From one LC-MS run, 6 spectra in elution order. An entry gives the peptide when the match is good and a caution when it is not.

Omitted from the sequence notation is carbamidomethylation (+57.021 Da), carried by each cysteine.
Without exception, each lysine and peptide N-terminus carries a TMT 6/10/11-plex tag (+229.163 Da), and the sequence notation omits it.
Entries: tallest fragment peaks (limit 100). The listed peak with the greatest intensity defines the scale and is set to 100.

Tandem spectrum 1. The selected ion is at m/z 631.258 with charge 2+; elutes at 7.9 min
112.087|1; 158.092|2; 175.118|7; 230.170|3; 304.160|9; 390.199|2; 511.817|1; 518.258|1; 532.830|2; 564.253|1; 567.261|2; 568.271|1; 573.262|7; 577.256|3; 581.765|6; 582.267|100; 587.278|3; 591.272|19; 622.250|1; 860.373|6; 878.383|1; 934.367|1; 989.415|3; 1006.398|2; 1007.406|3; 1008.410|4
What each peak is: 582.267 parent-H3PO4++, 304.160 y2, 175.118 y1, 860.373 b6-H3PO4, 577.256 y5, 230.170 intact tag, 587.278 b3-H3PO4, 989.415 b7-H3PO4, 390.199 b1, 158.092 y1-NH3, 622.250 parent-H2O++, 518.258 b2, 112.087 immonium R-NH3
ID: CQS(+79.97)GSEER, probability 98%

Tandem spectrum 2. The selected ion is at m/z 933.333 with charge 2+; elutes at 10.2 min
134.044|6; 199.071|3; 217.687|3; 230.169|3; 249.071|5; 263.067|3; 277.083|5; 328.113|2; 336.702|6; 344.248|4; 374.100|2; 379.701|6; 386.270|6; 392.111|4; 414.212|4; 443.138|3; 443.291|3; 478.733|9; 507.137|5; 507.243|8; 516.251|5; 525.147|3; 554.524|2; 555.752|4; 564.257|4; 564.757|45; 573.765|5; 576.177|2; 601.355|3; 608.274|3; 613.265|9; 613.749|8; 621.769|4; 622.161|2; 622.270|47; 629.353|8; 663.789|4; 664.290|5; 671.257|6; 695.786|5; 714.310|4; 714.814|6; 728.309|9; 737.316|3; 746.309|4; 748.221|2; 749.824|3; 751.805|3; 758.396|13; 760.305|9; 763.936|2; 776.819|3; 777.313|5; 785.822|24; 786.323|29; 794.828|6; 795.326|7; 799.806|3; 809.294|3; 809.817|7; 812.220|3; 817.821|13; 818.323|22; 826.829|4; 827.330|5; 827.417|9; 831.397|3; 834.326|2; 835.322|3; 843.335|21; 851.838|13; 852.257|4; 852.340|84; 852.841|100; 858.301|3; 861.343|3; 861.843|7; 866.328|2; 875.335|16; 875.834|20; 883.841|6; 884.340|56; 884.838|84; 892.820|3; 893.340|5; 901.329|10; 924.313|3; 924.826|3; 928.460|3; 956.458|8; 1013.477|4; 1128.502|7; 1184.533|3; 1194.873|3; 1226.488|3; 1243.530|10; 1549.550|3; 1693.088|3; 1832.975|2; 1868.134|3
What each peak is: 884.838 parent-H3PO4++ isotope, 884.340 parent-H3PO4++, 622.270 b10-H3PO4++, 564.757 b9-H3PO4++, 818.323 b13-H3PO4++ isotope, 817.821 b13-H3PO4++, 758.396 b5, 901.329 parent-CH4SO++, 1243.530 b10-H3PO4, 760.305 b12-H3PO4++, 827.417 b6-H3PO4, 478.733 b7-H3PO4++, 956.458 b7-H3PO4, 613.749 b9++, 629.353 b4, 507.243 b8-H3PO4++, 1128.502 b9-H3PO4, 386.270 b1, 134.044 y1, 671.257 b10++, 695.786 b11-H3PO4++, 249.071 y2, 507.137 y4-H2O, 392.111 internal-DM(+15.99)E, 1013.477 b8-H3PO4, 858.301 b13-NH3++, 1226.488 b9, 230.169 intact tag, 812.220 y7, 525.147 y4, 601.355 a4, 809.294 b12++, 443.291 b2, 622.161 y5-H2O, 748.221 y7-CH4SO, 374.100 internal-DM(+15.99)E-H2O, 576.177 y5-CH4SO
ID: RGGEES(+79.97)EGDDM(+15.99)EDD, probability 99%

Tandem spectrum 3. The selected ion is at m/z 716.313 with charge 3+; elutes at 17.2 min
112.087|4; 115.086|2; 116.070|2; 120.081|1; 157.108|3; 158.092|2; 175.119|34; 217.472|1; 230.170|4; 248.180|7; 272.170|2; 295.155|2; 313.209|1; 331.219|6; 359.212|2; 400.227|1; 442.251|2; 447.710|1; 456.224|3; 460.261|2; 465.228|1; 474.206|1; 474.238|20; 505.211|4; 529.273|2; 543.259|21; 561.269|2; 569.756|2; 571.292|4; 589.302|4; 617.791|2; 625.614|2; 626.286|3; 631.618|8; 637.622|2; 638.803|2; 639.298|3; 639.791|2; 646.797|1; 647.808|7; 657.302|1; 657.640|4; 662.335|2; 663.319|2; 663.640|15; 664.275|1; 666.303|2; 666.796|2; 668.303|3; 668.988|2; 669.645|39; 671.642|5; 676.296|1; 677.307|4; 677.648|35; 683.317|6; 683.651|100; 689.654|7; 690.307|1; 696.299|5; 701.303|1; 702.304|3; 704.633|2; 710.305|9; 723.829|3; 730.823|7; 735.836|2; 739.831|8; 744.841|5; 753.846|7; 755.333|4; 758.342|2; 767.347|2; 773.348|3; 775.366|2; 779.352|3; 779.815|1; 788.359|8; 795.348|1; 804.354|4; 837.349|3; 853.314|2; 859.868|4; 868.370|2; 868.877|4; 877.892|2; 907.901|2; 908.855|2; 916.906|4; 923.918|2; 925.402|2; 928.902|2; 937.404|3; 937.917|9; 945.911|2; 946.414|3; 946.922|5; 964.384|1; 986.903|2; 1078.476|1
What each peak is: 683.651 parent-H3PO4+++, 175.119 y1, 543.259 b3-H3PO4, 474.238 b2, 937.917 b14-H3PO4++, 710.305 parent-H2O+++, 788.359 y13-H3PO4++, 753.846 y12++, 647.808 y10++, 730.823 b11-H3PO4++, 331.219 y2, 744.841 y12-H2O++, 859.868 b13-H3PO4++, 112.087 immonium R-NH3, 571.292 y4-H2O, 230.170 intact tag, 505.211 b6++, 589.302 y4, 755.333 b5-H3PO4, 639.298 y10-NH3++, 837.349 y13++, 157.108 y1-H2O, 456.224 b2-H2O, 758.342 y6-NH3, 359.212 b1, 569.756 y9++, 853.314 b5, 638.803 y10-H2O++, 908.855 b13++, 986.903 b14++, 295.155 y4++, 460.261 y3, 442.251 y3-H2O, 158.092 y1-NH3, 775.366 y6, 120.081 immonium F, 313.209 y2-H2O, 795.348 b12-H3PO4++, 779.815 b11++
ID: EDS(+79.97)PDRFSEADEERR, probability 90% / EDSPDRFS(+79.97)EADEERR, probability 5%
These differ only in where the modification sits.

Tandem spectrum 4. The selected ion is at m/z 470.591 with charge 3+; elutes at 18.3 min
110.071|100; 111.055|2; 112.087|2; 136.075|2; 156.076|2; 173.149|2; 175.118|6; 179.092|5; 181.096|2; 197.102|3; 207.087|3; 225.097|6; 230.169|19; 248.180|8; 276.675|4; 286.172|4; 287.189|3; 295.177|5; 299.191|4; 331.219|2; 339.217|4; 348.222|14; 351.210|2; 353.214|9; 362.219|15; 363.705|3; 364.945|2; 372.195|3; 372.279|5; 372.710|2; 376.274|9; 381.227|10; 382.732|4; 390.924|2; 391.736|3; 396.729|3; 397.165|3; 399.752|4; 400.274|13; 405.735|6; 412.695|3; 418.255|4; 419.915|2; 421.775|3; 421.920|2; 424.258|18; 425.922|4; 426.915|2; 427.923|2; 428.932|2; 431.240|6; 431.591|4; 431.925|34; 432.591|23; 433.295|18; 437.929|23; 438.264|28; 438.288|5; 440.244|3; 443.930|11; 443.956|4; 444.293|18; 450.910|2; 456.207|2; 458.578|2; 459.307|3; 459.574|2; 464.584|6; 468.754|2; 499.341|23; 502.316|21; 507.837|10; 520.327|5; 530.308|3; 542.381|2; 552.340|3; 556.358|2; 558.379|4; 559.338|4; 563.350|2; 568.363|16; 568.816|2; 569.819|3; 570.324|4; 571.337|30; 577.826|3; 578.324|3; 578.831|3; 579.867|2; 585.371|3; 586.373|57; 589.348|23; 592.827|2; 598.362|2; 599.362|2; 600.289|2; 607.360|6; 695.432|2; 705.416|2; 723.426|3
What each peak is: 110.071 immonium H, 586.373 b4, 438.264 parent-H3PO4+++ isotope, 437.929 parent-H3PO4+++, 589.348 y4-H3PO4, 499.341 b3, 502.316 y3-H3PO4, 230.169 intact tag, 433.295 y2, 568.363 b4-H2O, 362.219 b5++, 400.274 b2, 376.274 y1, 353.214 b5-H2O++, 225.097 internal-SH, 405.735 b6++, 464.584 parent-H2O+++, 295.177 y4-H3PO4++, 372.279 a2, 558.379 a4, 412.695 y5++, 197.102 internal-SH-CO, 363.705 y5-H3PO4++, 723.426 b5, 207.087 internal-SH-H2O, 287.189 b1, 396.729 b6-H2O++, 440.244 b7-H3PO4++, 468.754 b8-H3PO4++, 456.207 y6++, 695.432 a5, 705.416 b5-H2O, 600.289 y3
ID: GLVSHSS(+79.97)GK, probability 75% / GLVSHS(+79.97)SGK, probability 20%
These differ only in where the modification sits.

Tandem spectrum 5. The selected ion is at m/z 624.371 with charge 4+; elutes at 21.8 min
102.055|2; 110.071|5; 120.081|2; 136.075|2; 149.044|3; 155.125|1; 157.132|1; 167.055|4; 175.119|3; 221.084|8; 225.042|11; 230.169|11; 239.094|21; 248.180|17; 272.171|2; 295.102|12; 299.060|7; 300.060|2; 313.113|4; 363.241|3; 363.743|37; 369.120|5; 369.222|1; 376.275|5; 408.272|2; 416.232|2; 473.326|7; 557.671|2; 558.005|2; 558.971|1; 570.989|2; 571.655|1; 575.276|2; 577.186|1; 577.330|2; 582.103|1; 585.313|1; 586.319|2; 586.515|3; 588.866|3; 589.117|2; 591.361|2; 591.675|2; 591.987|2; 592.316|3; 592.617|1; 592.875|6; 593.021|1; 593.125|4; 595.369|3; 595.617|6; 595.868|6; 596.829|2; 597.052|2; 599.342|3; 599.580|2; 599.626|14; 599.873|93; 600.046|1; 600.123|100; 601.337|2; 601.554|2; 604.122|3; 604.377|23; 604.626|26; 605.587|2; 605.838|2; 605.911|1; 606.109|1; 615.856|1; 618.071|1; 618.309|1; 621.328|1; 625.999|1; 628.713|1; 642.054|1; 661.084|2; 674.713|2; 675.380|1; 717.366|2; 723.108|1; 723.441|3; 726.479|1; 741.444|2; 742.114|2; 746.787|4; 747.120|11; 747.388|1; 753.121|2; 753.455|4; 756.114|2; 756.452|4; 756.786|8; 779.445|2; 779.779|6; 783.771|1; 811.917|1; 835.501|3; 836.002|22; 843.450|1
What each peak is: 600.123 parent-H3PO4++++ isotope, 599.873 parent-H3PO4++++, 363.743 y4++, 836.002 b10-H3PO4++, 230.169 intact tag, 473.326 y2, 376.275 y1, 674.713 b12+++, 416.232 b2, 102.055 immonium E, 726.479 y4
ID: ADETAAVKKS(+79.97)PRPK, probability 90%

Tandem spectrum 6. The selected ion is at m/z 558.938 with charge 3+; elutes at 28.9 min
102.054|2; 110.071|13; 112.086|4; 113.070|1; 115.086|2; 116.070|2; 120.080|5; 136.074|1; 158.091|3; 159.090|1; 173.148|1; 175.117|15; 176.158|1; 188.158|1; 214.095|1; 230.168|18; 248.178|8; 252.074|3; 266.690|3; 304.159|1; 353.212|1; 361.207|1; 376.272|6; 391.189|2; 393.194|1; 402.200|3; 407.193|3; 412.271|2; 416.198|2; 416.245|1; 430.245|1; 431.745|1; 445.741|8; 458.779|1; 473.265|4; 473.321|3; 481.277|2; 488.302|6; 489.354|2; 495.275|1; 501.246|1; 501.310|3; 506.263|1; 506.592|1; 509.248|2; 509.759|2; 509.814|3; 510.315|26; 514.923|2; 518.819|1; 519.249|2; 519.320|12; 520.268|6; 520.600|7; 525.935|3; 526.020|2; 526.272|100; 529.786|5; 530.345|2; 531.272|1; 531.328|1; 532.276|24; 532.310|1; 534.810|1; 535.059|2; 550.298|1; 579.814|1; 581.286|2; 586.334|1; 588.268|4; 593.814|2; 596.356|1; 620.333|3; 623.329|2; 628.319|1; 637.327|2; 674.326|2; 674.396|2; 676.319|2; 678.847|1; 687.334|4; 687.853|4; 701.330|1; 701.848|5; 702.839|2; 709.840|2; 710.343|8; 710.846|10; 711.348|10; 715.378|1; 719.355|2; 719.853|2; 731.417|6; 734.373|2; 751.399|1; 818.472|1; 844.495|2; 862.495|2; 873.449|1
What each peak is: 526.272 parent-H3PO4+++, 230.168 intact tag, 175.117 y1, 445.741 b5++, 701.848 b10-H3PO4++, 120.080 immonium F, 529.786 b7-H3PO4++, 687.334 y6-H3PO4, 473.265 b2, 588.268 y5-H3PO4, 112.086 immonium R-NH3, 620.333 b3, 158.091 y1-NH3, 593.814 b8-H3PO4++, 102.054 immonium E, 391.189 y3, 581.286 y10-H3PO4++, 519.249 y4, 734.373 b4, 637.327 b9-H3PO4++, 416.245 b1, 873.449 b5-NH3, 159.090 immonium W, 304.159 y2, 495.275 b6++
ID: WGFNRVS(+79.97)QSER, probability 99%

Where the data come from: Origin (species): Danio rerio. The study asks how loss of the fatty acid elongase elovl6 rewires lipid and glucose metabolism in zebrafish liver. Livers of wild-type and elovl6 knockout fish (three fish pooled per sample, three samples per genotype) were analysed by transcriptomics, TMT proteomics and TMT phosphoproteomics. These runs are high-pH fractions of one TMT-labelled, phosphopeptide-enriched pool holding both genotypes. Liver lysis in 8 M urea, trypsin digestion, TMT labelling and pooling, high-pH reverse-phase fractionation into 6 fractions, IMAC phosphopeptide enrichment; nanoLC (EASY-nLC 1000) Q Exactive Plus DDA, HCD. Sample conditions: material: liver; extract: IMAC phosphopeptide enrichment; tmt mix: wild type and elovl6 knockout livers. Protein cleavage by trypsin. MS/MS on Q Exactive Plus, fragmentation by HCD.